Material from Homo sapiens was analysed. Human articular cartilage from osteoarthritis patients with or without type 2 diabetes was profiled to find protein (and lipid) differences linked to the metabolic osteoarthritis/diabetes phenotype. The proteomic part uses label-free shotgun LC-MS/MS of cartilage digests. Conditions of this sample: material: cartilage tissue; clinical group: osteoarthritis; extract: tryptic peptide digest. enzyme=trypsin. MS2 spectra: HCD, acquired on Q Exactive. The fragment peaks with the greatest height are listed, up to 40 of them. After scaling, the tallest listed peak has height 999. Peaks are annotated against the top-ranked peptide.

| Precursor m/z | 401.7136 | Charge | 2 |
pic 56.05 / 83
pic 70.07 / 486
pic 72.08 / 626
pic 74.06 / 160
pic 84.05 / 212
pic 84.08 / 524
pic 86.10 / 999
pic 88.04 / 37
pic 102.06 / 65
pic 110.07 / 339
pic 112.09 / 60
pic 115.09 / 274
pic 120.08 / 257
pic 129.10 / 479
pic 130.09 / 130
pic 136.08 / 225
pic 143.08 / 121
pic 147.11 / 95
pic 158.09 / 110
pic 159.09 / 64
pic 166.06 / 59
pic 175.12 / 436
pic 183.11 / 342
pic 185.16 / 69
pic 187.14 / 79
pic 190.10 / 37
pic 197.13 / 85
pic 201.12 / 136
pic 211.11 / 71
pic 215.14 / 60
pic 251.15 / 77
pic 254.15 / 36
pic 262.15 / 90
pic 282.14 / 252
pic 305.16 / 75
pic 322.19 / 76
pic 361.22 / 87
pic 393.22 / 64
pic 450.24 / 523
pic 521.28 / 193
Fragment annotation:
70.07  Imm-P
84.05  Imm-Q-NH3
112.09  Imm-R-NH3
120.08  Imm-F
158.09  y(1)-NH3+
175.12  y(1)+
254.15  a(3)+
282.14  b(3)+
305.16  y(2)-NH3+
322.19  y(2)+
393.22  y(3)+
521.28  y(4)+
Best match: SPPQAFR [fairly high]
Mods: none | Chemical formula: C36H55N11O10 | Precursor error: -0.9 ppm | From protein: Isoform 4 of Max dimerization protein 3 (MXD3, Q9BW11-4) | Protein's organism: Homo sapiens | Neutral mass: 801.413 Da | Residues whose order the peaks leave open: S1-P3